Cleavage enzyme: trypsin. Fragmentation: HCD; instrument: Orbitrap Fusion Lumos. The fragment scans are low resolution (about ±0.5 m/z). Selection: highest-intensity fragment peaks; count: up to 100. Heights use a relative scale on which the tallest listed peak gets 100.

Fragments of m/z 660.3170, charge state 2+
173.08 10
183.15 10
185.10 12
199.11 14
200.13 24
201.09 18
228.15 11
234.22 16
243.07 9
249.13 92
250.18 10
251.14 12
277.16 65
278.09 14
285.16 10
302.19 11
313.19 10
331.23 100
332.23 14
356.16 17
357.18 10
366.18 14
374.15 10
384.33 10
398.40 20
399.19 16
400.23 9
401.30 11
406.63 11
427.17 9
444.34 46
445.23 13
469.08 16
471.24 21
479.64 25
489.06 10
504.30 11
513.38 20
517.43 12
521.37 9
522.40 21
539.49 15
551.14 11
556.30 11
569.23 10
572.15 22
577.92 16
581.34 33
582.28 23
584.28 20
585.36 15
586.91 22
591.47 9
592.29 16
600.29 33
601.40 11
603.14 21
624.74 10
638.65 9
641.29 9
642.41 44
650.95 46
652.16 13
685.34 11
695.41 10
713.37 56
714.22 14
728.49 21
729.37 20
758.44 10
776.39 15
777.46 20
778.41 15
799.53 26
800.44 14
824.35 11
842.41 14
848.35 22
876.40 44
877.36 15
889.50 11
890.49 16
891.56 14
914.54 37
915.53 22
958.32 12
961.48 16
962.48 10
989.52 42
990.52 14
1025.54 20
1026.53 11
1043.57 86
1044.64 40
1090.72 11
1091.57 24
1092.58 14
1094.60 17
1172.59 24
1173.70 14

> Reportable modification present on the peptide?
None to report.

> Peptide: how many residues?
The peptide is 11 residues long.

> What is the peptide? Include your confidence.
FEEDAFHLPSK (very strong, 99%)

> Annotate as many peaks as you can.
y2 (234.22); a2 (249.13); b2 (277.16); y3-H2O (313.19); y3 (331.23); y4 (444.34); y4 13C (445.23); b4 (521.37); y5 (581.34); b5 (592.29); prec-H2O(2+) (650.95); y6 (728.49); y7 (799.53); y7 13C (800.44); b7 (876.40); b7 13C (877.36); y8 (914.54); y8 13C (915.53); b8 (989.52); b8 13C (990.52); y9-H2O (1025.54); y9 (1043.57); y9 13C (1044.64); y10 (1172.59); y10 13C (1173.70)